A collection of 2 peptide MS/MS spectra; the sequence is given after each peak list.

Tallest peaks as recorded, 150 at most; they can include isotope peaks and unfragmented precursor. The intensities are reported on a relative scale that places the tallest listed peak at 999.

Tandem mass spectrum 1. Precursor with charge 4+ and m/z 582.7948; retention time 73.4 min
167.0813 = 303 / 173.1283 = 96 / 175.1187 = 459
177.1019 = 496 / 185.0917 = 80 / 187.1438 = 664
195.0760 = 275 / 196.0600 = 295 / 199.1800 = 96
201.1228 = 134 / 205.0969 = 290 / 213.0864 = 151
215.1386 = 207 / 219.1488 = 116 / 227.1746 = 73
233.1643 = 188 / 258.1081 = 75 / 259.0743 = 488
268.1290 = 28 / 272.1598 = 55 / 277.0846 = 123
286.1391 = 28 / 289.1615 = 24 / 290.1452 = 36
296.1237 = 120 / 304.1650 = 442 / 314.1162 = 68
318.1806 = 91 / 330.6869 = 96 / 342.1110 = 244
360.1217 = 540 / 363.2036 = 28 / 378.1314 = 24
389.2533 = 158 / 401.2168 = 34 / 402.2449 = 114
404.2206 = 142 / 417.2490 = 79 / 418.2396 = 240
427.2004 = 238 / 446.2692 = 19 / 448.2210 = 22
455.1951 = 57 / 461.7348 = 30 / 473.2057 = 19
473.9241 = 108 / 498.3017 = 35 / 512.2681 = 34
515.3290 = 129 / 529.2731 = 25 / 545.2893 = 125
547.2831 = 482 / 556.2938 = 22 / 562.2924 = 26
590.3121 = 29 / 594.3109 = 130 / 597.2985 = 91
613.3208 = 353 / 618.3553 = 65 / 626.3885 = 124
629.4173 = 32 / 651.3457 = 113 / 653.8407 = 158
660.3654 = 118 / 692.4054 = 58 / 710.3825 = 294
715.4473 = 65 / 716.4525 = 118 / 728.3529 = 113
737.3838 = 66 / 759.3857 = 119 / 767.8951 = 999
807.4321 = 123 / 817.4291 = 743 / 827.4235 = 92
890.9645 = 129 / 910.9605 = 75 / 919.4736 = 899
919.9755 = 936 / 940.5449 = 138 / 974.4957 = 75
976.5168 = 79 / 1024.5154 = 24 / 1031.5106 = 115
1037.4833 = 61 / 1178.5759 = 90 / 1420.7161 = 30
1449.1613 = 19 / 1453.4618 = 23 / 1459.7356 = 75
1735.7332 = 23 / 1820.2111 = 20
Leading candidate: EM(ox)TLGFVDLLRDDFIEKDR
Certainty: 0.99
Interpreted peaks: [(175.1187, "y1"), (290.1452, "y2"), (418.2396, "y3"), (547.2831, "y4"), (660.3654, "y5"), (330.6869, "y5 2+"), (807.4321, "y6"), (404.2206, "y6 2+"), (461.7348, "y7 2+"), (1037.4833, "y8"), (597.2985, "y9 2+"), (653.8407, "y10 2+"), (710.3825, "y11 2+"), (473.9241, "y11 3+"), (767.8951, "y12 2+"), (512.2681, "y12 3+"), (817.4291, "y13 2+"), (545.2893, "y13 3+"), (890.9645, "y14 2+"), (594.3109, "y14 3+"), (919.4736, "y15 2+"), (613.3208, "y15 3+"), (277.0846, "b2"), (378.1314, "b3"), (401.2168, "y3-NH3"), (529.2731, "y4-H2O"), (759.3857, "y12-NH3 2+"), (910.9605, "y15-NH3 2+"), (213.0864, "b2-CH4SO"), (259.0743, "b2-H2O"), (360.1217, "b3-H2O"), (473.2057, "b4-H2O"), (177.1019, "internal GF-CO"), (187.1438, "internal TL-CO"), (199.1800, "internal LL-CO"), (205.0969, "internal GF"), (215.1386, "internal TL"), (227.1746, "internal LL"), (272.1598, "internal TLG"), (304.1650, "internal GFV"), (318.1806, "internal LGF"), (417.2490, "internal LGFV"), (498.3017, "internal DLLR"), (919.9755, "y15 2+ M+1")]

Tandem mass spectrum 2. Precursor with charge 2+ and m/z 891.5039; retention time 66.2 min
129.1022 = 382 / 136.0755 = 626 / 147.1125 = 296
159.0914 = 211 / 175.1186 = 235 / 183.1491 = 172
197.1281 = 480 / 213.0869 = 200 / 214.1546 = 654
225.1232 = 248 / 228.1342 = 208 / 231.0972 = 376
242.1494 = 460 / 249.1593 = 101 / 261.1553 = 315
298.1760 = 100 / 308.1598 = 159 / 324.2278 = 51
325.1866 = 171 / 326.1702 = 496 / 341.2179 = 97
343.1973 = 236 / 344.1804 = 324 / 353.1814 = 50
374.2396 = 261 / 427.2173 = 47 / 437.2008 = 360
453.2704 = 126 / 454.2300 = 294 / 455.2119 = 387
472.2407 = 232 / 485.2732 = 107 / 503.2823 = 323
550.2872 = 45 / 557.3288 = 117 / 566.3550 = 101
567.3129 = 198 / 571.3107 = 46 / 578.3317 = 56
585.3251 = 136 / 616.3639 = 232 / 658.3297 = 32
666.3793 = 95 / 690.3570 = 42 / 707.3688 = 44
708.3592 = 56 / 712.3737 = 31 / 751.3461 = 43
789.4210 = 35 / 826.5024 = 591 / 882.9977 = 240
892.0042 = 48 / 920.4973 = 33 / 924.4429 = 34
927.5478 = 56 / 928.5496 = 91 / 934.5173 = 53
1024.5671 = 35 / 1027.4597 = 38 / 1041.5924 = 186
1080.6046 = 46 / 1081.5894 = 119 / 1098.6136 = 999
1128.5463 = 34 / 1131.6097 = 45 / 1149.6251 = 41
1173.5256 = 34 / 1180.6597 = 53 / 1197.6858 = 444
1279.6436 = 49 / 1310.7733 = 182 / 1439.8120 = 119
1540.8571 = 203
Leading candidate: QLTELVGNTPLLELNK
Certainty: 0.99
Interpreted peaks: [(147.1125, "y1"), (261.1553, "y2"), (374.2396, "y3"), (503.2823, "y4"), (616.3639, "y5"), (826.5024, "y7"), (927.5478, "y8"), (1041.5924, "y9"), (1098.6136, "y10"), (1197.6858, "y11"), (1310.7733, "y12"), (1439.8120, "y13"), (1540.8571, "y14"), (242.1494, "b2"), (343.1973, "b3"), (472.2407, "b4"), (585.3251, "b5"), (129.1022, "y1-H2O"), (485.2732, "y4-H2O"), (1024.5671, "y9-NH3"), (1080.6046, "y10-H2O"), (1081.5894, "y10-NH3"), (1180.6597, "y11-NH3"), (225.1232, "b2-NH3"), (325.1866, "b3-H2O"), (326.1702, "b3-NH3"), (454.2300, "b4-H2O"), (455.2119, "b4-NH3"), (567.3129, "b5-H2O"), (666.3793, "b6-H2O"), (214.1546, "a2"), (557.3288, "a5"), (882.9977, "precursor-NH3 2+"), (213.0869, "internal TE-H2O"), (228.1342, "internal LN"), (231.0972, "internal TE"), (324.2278, "internal PLL"), (344.1804, "internal LTE"), (453.2704, "internal PLLE"), (566.3550, "internal PLLEL")]

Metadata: The protease used was trypsin. Spectrometer: Q Exactive HF.